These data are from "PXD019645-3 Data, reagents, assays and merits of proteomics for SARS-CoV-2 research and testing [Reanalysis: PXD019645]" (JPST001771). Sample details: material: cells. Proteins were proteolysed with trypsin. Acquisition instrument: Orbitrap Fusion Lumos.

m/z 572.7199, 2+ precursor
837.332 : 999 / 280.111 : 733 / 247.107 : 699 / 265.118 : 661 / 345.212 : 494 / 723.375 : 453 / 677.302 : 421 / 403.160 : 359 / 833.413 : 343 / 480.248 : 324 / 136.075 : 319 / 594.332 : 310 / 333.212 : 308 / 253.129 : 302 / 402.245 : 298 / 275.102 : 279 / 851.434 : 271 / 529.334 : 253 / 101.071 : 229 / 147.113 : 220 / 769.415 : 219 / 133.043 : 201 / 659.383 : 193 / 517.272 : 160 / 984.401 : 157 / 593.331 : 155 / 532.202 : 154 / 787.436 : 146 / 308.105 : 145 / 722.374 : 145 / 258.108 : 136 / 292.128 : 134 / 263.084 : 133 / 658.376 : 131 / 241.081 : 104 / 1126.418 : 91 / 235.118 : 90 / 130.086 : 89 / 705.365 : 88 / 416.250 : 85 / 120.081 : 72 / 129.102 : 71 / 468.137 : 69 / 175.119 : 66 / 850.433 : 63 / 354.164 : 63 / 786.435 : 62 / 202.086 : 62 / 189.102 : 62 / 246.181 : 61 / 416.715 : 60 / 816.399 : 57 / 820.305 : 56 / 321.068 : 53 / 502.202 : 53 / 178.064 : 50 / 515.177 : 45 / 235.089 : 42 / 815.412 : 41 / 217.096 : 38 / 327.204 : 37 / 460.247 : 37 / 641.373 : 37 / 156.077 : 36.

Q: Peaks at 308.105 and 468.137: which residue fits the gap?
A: The gap comes to 160.032. The residue that fits is cysteine (C) with carbamidomethylation, residue mass 160.031.

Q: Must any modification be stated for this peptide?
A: Yes, as follows: carbamidomethylation on C1, carbamidomethylation on C3 and carbamidomethylation on C4.

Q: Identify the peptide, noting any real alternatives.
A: C[Carbamidomethyl]FC[Carbamidomethyl]C[Carbamidomethyl]DGGLR
Certainty: 0.99

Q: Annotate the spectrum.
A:
mz,ion
175.119,y1 +R
402.245,y4 +GGL
517.272,y5 +D
677.302,y6 +C[Carbamidomethyl]
837.332,y7 +C[Carbamidomethyl]
984.401,y8 +F
308.105,b2 +C[Carbamidomethyl]F
468.137,b3 +C[Carbamidomethyl]
820.305,y7-NH3
133.043,a1
280.111,a2
120.081,immonium F

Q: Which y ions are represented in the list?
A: y1, y4, y5, y6, y7 and y8.

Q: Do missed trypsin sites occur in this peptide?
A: No missed cleavages.